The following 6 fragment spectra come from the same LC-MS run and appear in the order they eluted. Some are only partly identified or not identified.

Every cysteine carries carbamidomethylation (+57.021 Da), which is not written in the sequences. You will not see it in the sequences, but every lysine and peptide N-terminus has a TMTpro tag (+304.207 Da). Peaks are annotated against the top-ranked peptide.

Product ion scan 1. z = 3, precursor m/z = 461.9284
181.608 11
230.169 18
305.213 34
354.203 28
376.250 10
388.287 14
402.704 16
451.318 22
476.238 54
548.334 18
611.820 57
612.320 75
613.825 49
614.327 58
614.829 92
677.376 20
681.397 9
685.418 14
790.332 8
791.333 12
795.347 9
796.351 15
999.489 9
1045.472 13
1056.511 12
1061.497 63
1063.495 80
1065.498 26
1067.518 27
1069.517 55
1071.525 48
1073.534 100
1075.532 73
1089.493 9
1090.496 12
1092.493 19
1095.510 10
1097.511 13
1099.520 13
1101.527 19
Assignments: none made
Possible identities: no reliable match

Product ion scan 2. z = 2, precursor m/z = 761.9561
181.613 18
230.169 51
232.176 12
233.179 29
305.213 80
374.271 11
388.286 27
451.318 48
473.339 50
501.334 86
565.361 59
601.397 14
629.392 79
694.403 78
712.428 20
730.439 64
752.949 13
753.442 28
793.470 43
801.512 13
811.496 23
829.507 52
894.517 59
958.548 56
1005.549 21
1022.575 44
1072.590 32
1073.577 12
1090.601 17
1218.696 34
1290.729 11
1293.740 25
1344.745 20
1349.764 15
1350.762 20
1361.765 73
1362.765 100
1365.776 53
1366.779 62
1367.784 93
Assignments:
mz,ion
451.318,y1 +K
565.361,y2 +N
694.403,y3 +E
793.470,y4 +V
894.517,y5 +T
1022.575,y6 +Q
501.334,b2 +PV
629.392,b3 +Q
730.439,b4 +T
829.507,b5 +V
958.548,b6 +E
1072.590,b7 +N
1005.549,y6-NH3
712.428,b4-H2O
811.496,b5-H2O
374.271,a1
473.339,a2
601.397,a3
801.512,a5
752.949,p-H2O++
753.442,p-NH3++
305.213,cleaved tag
Possible identities:
* PVQTVENK (0.99)
Chemical formula: C55[13C]14H117N13[15N]4O20
Explained intensity: 59%

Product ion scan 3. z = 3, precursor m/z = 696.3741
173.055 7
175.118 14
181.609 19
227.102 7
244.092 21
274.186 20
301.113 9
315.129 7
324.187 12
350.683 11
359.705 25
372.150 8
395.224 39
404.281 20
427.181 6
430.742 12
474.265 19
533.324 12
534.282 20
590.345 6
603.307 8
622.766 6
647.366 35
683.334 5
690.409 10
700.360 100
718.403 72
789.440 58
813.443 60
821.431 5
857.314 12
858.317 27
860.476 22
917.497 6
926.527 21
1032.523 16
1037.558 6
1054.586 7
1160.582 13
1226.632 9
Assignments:
mz,ion
175.118,y1 +R
274.186,y2 +V
474.265,y4 +AE
603.307,y5 +E
700.360,y6 +P
350.683,y6++
813.443,y7 +L
926.527,y8 +I
1054.586,y9 +Q
1226.632,y11 +GD
404.281,b1 +V
533.324,b2 +E
590.345,b3 +G
647.366,b4 +G
718.403,b5 +A
789.440,b6 +A
860.476,b7 +A
917.497,b8 +G
1032.523,b9 +D
1160.582,b10 +Q
683.334,y6-NH3
1037.558,y9-NH3
690.409,a5
173.055,int GD
227.102,int PE
244.092,int DQ
301.113,int GDQ
315.129,int EGGA
372.150,int AGDQ
427.181,int PEAE
Possible identities:
* VEGGAAAGDQILPEAEVR via the M+1 peak (0.99)
Chemical formula: C83[13C]7H149N23[15N]2O31
Explained intensity: 78%

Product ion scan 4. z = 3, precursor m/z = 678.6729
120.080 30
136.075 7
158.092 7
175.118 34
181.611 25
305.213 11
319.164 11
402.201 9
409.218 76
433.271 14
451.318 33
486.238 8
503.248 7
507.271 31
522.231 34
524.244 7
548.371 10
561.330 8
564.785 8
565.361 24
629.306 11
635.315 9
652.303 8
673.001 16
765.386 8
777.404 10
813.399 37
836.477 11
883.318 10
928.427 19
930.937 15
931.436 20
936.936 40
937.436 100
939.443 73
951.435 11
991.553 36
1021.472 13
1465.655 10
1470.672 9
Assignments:
mz,ion
175.118,y1 +R
409.218,y3 +FS
524.244,y4 +D
652.303,y5 +Q
765.386,y6 +L
991.553,y8 +LL
629.306,y10++ +E[Cation:Na]D
433.271,b1 +Q
561.330,b2 +Q
777.404,b4 +SE
928.427,b5 +E[Cation:Na]
158.092,y1-NH3
673.001,p-NH3+++
120.080,Imm-F
305.213,cleaved tag
Possible identities:
* QQSEEDLLLQDFSR + a sodium ion in place of a proton (+21.982 Da) (site open) (0.90)

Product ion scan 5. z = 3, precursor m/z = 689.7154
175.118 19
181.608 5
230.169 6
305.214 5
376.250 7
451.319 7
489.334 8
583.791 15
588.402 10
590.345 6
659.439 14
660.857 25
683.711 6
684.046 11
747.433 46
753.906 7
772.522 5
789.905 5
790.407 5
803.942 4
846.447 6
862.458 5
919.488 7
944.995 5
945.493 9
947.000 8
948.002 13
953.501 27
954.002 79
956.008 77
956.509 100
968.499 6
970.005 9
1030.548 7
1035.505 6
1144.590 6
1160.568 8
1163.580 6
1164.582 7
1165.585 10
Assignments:
mz,ion
175.118,y1 +R
747.433,y7
862.458,y8 +D
1030.548,y10 +PA
1144.590,y11 +N
789.905,y15++
846.447,y16++ +I
376.250,b1 +A
489.334,b2 +I
588.402,b3 +V
659.439,b4 +A
772.522,b5 +I
683.711,p-H2O+++
684.046,p-NH3+++
305.214,cleaved tag
790.407,y15++ 13C
Possible identities:
* AIVAIENPADVSVISSR with a sodium ion in place of a proton (+21.982 Da); the site is not settled (0.90)

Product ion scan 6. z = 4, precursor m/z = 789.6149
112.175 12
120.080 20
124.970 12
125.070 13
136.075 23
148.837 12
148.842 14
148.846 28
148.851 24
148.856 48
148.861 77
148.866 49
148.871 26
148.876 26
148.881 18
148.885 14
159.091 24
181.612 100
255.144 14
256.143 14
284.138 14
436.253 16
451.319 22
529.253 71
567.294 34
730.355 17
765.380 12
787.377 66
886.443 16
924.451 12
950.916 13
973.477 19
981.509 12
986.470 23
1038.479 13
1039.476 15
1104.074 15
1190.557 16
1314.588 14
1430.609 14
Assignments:
mz,ion
529.253,y4
765.380,y6 +HV
1038.479,y9 +DSA
1314.588,y11 +FE
436.253,b1 +M
567.294,b2 +M
730.355,b3 +Y
787.377,b4 +G
886.443,b5 +V
973.477,b6 +S
255.144,y2-NH3
120.080,Imm-F
136.075,Imm-Y
159.091,Imm-W
1039.476,y9 13C
Possible identities:
* MMYGVSPWGDSPIDFEDSAHVPCPR via the M+1 peak (0.90)
Chemical formula: C133[13C]7H205N33[15N]2O42S3
Explained intensity: 37%

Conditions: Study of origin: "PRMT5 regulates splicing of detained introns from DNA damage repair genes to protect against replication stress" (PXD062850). The sample derives from Homo sapiens. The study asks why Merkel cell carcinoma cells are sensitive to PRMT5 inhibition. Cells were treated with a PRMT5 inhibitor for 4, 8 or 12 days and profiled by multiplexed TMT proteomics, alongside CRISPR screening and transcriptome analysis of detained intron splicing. Recorded for this sample: material: Merkel cell carcinoma cells. Peptides were produced with trypsin as the protease. Spectra were acquired by HCD fragmentation; the instrument was Orbitrap Eclipse.